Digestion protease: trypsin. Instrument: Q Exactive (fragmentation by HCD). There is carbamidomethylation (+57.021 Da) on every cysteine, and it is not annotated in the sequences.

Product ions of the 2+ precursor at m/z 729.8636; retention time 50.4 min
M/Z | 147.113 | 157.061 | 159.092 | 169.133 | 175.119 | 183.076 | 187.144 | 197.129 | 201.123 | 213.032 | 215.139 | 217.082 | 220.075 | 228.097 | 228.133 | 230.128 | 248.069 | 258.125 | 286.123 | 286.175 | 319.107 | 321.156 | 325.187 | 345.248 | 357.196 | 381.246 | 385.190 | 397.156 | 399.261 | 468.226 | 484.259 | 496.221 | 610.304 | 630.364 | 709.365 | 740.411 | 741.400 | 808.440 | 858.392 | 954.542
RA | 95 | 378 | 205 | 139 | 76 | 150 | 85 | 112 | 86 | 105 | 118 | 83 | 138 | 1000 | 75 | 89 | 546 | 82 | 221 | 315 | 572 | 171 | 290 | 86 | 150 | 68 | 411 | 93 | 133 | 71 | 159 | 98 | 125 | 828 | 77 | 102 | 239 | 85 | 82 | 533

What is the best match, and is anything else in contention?
SCAWPVQPGMVVK 99%

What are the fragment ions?
630.364,y6
319.107,b3
248.069,b2
954.542,y9
385.190,int(PGMV)
325.187,int(PVQ)
741.400,y7-NH3
286.123,int(PGM)
159.092,immonium W
484.259,int(PGMVV)
220.075,a2
610.304,int(PVQPGM)
147.113,y1
345.248,y3

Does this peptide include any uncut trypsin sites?
None.